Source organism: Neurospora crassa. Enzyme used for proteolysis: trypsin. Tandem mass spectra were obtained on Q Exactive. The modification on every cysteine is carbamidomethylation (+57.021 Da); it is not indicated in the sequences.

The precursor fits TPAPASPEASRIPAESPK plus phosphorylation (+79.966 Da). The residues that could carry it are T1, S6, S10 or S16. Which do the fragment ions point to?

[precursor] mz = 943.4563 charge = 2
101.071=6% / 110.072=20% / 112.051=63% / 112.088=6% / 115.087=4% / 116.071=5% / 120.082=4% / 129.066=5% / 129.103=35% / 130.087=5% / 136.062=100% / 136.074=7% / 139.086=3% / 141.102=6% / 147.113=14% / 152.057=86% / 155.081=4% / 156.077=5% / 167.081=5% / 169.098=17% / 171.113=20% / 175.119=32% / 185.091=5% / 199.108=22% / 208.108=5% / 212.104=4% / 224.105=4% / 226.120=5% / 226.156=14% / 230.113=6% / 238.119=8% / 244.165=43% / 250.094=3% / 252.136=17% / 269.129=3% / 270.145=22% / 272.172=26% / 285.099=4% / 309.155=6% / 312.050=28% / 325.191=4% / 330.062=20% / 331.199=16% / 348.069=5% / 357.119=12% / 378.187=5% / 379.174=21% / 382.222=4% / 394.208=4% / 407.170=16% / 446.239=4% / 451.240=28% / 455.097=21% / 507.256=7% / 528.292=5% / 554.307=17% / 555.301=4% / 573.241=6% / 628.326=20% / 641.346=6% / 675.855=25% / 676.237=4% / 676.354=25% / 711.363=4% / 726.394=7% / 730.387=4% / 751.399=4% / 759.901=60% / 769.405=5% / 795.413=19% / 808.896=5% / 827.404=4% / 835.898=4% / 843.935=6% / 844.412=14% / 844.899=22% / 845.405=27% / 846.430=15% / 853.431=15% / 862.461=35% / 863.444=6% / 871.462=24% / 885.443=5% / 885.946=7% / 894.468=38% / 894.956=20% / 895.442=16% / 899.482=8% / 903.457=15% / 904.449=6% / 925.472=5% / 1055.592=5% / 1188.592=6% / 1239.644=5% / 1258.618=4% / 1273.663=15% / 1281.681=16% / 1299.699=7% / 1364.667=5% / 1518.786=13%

ion(s): y12^2+ at 641.346, y10 at 1055.592 and y12 at 1281.681 | fits: S6 | does not fit: S10. S6 accounts for b2 at 199.108, b3 at 270.145 and y16^2+ at 844.412, which T1 cannot do. Placement on S6 fits y3 at 331.199, y6 at 628.326 and y12 at 1281.681; placement on S16 does not. TPAPAS(ph)PEASRIPAESPK, with S6 as the site.

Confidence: secure, 99%
Peak identities:
- 112.088: immonium R-NH3
- 129.103: y1-H2O
- 130.087: y1-NH3
- 147.113: y1
- 171.113: a2
- 199.108: b2
- 226.156: y2-H2O
- 244.165: y2
- 252.136: b3-H2O
- 270.145: b3
- 331.199: y3
- 507.256: b6-H3PO4
- 528.292: y10^2+
- 628.326: y6
- 641.346: y12^2+
- 675.855: y13-H3PO4^2+
- 676.354: y13-H3PO4^2+ M+1
- 711.363: y14-H3PO4^2+
- 759.901: y15-H3PO4^2+
- 795.413: y16-H3PO4^2+
- 808.896: y15^2+
- 835.898: y16-NH3^2+
- 843.935: y17-H3PO4^2+
- 844.412: y16^2+
- 894.468: prec-H3PO4^2+
- 1055.592: y10
- 1281.681: y12
- 1518.786: y15-H3PO4